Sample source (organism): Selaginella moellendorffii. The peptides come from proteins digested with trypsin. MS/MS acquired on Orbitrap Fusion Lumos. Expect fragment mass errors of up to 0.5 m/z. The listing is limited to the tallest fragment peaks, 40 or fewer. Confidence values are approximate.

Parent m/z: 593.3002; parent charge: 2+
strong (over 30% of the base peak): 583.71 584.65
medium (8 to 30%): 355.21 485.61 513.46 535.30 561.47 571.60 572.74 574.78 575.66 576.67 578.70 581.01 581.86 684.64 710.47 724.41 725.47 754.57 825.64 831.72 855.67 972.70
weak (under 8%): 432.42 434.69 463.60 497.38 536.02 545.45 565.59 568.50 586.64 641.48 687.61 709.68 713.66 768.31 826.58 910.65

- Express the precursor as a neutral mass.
  Taking the proton mass 1.00728 off the m/z and then multiplying by 2 gives 1184.586 Da.

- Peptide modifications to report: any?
  No, there is none to report.

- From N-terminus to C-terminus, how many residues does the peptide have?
  11 residues in total.

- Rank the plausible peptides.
  1. AAAFTYEGVTR: 99%

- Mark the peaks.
  432.42 y4+, 513.46 y9-H2O++, 561.47 y5+, 584.65 prec-H2O++, 724.41 y6+, 725.47 y6+ iso1, 754.57 b7+, 825.64 y7+, 826.58 y7+ iso1, 910.65 b9+, 972.70 y8+

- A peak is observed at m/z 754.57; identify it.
  mz=754.57; ion=b7+; description=the first 7 residues (AAAFTYE), charge 1+

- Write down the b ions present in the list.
  b7 and b9.

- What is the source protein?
  MC family transporter (SELMODRAFT_93275, D8RH76), residues 232 to 242; number of other genes with the same peptide: 1.

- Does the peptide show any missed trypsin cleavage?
  No missed sites.